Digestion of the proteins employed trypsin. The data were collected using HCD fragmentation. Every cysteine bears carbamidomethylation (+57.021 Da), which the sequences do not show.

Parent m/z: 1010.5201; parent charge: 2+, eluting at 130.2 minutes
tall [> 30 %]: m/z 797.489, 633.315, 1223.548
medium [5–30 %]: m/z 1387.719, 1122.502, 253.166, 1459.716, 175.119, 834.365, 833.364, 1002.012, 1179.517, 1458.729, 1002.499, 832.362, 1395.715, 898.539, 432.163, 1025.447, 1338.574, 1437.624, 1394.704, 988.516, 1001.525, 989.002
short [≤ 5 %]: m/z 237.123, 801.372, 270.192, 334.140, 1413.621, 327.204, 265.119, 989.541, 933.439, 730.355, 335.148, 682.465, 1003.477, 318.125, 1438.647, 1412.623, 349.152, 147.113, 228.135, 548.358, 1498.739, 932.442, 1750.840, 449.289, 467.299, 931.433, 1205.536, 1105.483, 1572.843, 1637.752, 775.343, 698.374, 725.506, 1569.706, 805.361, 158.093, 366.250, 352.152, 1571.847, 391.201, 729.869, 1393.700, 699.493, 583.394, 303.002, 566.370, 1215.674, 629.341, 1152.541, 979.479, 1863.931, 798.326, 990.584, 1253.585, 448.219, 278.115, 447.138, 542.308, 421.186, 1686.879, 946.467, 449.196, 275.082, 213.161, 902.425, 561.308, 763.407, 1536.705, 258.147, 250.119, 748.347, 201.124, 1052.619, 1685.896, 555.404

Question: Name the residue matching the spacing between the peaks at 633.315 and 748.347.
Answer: Here the gap is 115.032, a match for aspartate (D) with its residue mass of 115.027.

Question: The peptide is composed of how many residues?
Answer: The peptide has 18 residues.

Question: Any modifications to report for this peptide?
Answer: No, there is none to report.

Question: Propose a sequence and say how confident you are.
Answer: LRLTVVDTPGYGDAINCR (confidence 0.99)

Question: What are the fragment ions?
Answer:
ion	m/z
y1-NH3+	158.093
y1+	175.119
int(TV)	201.124
int(IN)	228.135
b2-NH3+	253.166
b2+	270.192
int(NC)	275.082
int(GYG)	278.115
y2-NH3+	318.125
y2+	335.148
b3-NH3+	366.250
y3-NH3+	432.163
y3+	449.196
b4-NH3+	467.299
b5-NH3+	566.370
b5+	583.394
y5+	633.315
b6+	682.465
y6+	748.347
b7+	797.489
y7+	805.361
b8+	898.539
precursor-H2O++	1001.525
precursor-NH3++	1002.012
y9+	1025.447
b10+	1052.619
y10-NH3+	1105.483
y10+	1122.502
y11-H2O+	1205.536
b11+	1215.674
y11+	1223.548
y12+	1338.574
b13+	1387.719
y13+	1437.624
y14+	1536.705
b15+	1571.847
b15+ isotope	1572.843
y15+	1637.752
b16+	1685.896
y16+	1750.840